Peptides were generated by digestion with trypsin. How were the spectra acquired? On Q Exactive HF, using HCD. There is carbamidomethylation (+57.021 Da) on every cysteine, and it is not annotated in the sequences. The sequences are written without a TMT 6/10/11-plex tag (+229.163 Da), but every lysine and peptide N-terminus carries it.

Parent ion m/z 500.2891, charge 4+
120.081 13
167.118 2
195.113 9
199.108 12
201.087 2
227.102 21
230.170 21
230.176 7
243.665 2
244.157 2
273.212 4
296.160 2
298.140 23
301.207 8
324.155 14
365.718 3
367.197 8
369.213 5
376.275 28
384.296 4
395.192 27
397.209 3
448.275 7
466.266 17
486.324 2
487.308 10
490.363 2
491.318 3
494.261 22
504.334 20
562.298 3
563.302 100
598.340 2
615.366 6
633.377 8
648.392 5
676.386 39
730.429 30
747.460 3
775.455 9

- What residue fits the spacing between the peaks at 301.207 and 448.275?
  Here the gap is 147.068, a match for phenylalanine (F) with its residue mass of 147.068.

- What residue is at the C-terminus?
  K = lysine.

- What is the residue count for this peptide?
  Length: 14 residues.

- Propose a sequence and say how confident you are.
    AFDLVPPEAVPEQK (almost certain)

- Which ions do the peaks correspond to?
  376.275 [y1 +K] | 504.334 [y2 +Q] | 633.377 [y3 +E] | 730.429 [y4 +P] | 365.718 [y4^2] | 301.207 [b1 +A] | 448.275 [b2 +F] | 563.302 [b3 +D] | 676.386 [b4 +L] | 775.455 [b5 +V] | 486.324 [y2-H2O] | 487.308 [y2-NH3] | 244.157 [y2-NH3^2] | 615.366 [y3-H2O] | 273.212 [a1] | 648.392 [a4] | 747.460 [a5] | 167.118 [int PP-CO] | 195.113 [int PP] | 199.108 [int PE-CO] | 201.087 [int EA] | 227.102 [int PE] | 298.140 [int PEA] | 324.155 [int PPE] | 395.192 [int PPEA] | 397.209 [int PEAV] | 494.261 [int PPEAV] | 120.081 [imm(F)] | 230.170 [whole tag]

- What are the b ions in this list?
  b1, b2, b3, b4 and b5.

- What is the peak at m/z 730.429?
  m/z 730.429 is y4: the last 4 residues (PEQK), charge 1+.